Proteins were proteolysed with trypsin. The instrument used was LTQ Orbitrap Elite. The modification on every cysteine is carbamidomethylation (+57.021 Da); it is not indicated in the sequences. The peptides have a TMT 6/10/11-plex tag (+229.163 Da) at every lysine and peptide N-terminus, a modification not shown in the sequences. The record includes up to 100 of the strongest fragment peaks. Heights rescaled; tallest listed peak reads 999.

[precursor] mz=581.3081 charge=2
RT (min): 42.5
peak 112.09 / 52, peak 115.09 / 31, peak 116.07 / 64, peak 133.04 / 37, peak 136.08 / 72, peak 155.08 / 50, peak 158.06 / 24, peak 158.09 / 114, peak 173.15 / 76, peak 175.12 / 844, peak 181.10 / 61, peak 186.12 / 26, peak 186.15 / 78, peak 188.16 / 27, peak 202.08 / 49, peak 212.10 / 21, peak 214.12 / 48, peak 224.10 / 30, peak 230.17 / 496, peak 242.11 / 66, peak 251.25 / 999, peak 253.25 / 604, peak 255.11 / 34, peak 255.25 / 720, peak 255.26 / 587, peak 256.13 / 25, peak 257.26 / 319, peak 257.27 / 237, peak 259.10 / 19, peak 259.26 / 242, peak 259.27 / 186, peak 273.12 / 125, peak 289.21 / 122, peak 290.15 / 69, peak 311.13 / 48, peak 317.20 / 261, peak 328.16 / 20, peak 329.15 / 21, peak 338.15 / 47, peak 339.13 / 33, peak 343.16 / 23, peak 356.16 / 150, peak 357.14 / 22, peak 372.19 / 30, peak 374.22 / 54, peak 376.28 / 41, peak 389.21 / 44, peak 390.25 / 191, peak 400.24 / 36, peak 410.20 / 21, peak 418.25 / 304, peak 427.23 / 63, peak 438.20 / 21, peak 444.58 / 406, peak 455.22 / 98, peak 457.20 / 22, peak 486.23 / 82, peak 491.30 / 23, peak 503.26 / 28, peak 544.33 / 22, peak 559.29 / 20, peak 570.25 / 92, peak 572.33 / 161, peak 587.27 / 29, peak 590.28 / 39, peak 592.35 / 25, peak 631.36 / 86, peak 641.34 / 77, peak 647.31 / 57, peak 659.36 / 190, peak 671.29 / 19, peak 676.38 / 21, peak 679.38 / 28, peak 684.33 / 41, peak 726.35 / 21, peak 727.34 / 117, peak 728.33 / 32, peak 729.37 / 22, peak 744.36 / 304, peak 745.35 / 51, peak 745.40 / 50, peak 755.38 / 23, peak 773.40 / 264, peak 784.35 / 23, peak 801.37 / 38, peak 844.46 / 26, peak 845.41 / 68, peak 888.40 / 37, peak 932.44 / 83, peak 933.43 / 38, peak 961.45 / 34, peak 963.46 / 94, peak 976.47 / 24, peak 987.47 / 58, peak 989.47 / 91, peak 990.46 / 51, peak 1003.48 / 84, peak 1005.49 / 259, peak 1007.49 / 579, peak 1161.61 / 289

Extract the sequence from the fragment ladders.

Precursor neutral mass is 1160.602 Da (m/z 581.3081, charge state 2+).

Here is the y series, read from the C-terminus and starting from water plus a proton (19.018):
y1 175.12: +156.10 = R
y2 290.15: +115.03 = D
y3 389.21: +99.06 = V
y4 503.26: +114.05 = N
y5 590.28: +87.02 = S
y6 647.31: +57.03 = G
y7 744.36: +97.05 = P
y8 845.41: +101.05 = T
Intact peptide (MH+) less the final y ion: 316.20 = S with the terminal +229.16

From the N-terminus, the b series, with one proton (1.007) as its origin:
b1 317.20: +316.19 = S with the terminal +229.16
b2 418.25: +101.05 = T
b4 572.33: +154.08 = a gap that may be G + P (this step gives no order)
b5 659.36: +87.03 = S
b6 773.40: +114.04 = N
Gap between the last b ion and the whole peptide (MH+, less water): 370.20 = a stretch of undetermined residues

Calculated mass 1160.599 Da; matched peptide STPGSNVDR.

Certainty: 0.99
Ions assigned: {"immonium R-NH3": 112.09, "y1-NH3+": 158.09, "y1+": 175.12, "internal PGS-H2O": 224.10, "intact tag": 230.17, "internal PGS": 242.11, "internal TPG": 256.13, "internal GSN": 259.10, "y2-NH3+": 273.12, "a1+": 289.21, "y2+": 290.15, "b1+": 317.20, "internal NVD": 329.15, "internal TPGS": 343.16, "internal PGSN": 356.16, "y3-NH3+": 372.19, "y3+": 389.21, "a2+": 390.25, "b2-H2O+": 400.24, "b2+": 418.25, "internal PGSNV": 455.22, "y4-NH3+": 486.23, "y4+": 503.26, "a4+": 544.33, "internal PGSNVD": 570.25, "b4+": 572.33, "y5+": 590.28, "a5+": 631.36, "b5-H2O+": 641.34, "y6+": 647.31, "b5+": 659.36, "y7-H2O+": 726.35, "y7-NH3+": 727.34, "y7+": 744.36, "a6+": 745.40, "b6+": 773.40, "y8+": 845.41, "parent+": 1161.61}